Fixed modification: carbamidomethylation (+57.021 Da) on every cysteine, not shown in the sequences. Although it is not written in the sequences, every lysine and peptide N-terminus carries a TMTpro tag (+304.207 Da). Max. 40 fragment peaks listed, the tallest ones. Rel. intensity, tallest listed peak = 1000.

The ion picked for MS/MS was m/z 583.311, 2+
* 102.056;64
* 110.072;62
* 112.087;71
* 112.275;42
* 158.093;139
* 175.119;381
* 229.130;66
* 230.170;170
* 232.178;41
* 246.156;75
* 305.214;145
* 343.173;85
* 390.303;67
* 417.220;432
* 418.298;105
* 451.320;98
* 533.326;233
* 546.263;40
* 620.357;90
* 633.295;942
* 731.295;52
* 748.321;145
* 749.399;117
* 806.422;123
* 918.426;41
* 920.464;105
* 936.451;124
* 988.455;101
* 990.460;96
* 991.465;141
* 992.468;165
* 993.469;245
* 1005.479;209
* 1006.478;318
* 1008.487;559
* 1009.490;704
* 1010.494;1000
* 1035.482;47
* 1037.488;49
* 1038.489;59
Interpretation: IDSEGNAR
Certainty: firm
Mods: only the fixed ones
Theoretical neutral mass: 1164.6060 Da
Bonds covered: 7 of 7
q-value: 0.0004
Observed mass: 1164.607 Da
Order not fixed by the main ion series: none
What each peak is: 102.056 imm(E), 112.087 imm(R-NH3), 158.093 y1-NH3, 175.119 y1, 229.130 y2-NH3, 246.156 y2, 305.214 cleaved tag, 343.173 y3-NH3, 390.303 a1, 417.220 y4, 418.298 b1, 533.326 b2, 546.263 y5, 620.357 b3, 633.295 y6, 731.295 y7-NH3, 748.321 y7, 749.399 b4, 806.422 b5, 920.464 b6

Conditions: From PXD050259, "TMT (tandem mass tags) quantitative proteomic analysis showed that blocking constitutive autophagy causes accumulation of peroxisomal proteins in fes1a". Sample origin: Arabidopsis thaliana. Proteins were digested with trypsin. Measured on Q Exactive HF (HCD).